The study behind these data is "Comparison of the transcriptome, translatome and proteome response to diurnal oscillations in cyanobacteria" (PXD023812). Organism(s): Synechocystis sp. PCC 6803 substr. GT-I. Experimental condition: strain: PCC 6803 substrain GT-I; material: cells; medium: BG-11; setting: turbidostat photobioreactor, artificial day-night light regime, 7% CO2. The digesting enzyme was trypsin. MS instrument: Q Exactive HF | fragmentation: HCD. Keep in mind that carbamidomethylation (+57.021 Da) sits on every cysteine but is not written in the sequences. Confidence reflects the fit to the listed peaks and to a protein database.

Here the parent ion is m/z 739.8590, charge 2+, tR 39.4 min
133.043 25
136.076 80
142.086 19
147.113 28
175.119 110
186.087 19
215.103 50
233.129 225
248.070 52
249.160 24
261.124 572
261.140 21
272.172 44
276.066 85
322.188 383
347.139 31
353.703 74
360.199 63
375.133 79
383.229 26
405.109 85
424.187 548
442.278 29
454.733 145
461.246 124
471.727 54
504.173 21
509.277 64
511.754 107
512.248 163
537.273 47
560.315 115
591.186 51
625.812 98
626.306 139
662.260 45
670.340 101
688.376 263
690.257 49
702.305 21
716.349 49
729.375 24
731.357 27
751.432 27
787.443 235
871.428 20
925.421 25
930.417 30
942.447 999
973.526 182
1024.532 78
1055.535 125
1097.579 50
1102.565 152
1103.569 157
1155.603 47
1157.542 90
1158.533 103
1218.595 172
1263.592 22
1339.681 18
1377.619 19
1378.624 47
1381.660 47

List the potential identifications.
{"PYYIPENCPIGR": "very high, 99%"}

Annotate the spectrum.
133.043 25 imm(C(cam))
136.076 80 imm(Y)
142.086 19 unassigned
147.113 28 unassigned
175.119 110 y1
186.087 19 unassigned
215.103 50 unassigned
233.129 225 a2
248.070 52 unassigned
249.160 24 unassigned
261.124 572 b2
261.140 21 unassigned
272.172 44 unassigned
276.066 85 unassigned
322.188 383 unassigned
347.139 31 unassigned
353.703 74 unassigned
360.199 63 unassigned
375.133 79 unassigned
383.229 26 unassigned
405.109 85 unassigned
424.187 548 b3
442.278 29 y4
454.733 145 unassigned
461.246 124 unassigned
471.727 54 y8(2+)
504.173 21 unassigned
509.277 64 a4
511.754 107 unassigned
512.248 163 unassigned
537.273 47 b4
560.315 115 unassigned
591.186 51 unassigned
625.812 98 unassigned
626.306 139 unassigned
662.260 45 unassigned
670.340 101 unassigned
688.376 263 unassigned
690.257 49 unassigned
702.305 21 unassigned
716.349 49 y6
729.375 24 unassigned
731.357 27 unassigned
751.432 27 unassigned
787.443 235 unassigned
871.428 20 unassigned
925.421 25 y8-NH3
930.417 30 unassigned
942.447 999 y8
973.526 182 unassigned
1024.532 78 unassigned
1055.535 125 y9
1097.579 50 unassigned
1102.565 152 unassigned
1103.569 157 unassigned
1155.603 47 unassigned
1157.542 90 unassigned
1158.533 103 unassigned
1218.595 172 y10
1263.592 22 unassigned
1339.681 18 unassigned
1377.619 19 unassigned
1378.624 47 unassigned
1381.660 47 y11

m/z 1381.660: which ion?
The peak at m/z 1381.660 is the ion y11, which here means the last 11 residues (YYIPENCPIGR), charge 1+.

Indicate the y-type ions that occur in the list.
y1, y4, y6, y8, y9, y10 and y11.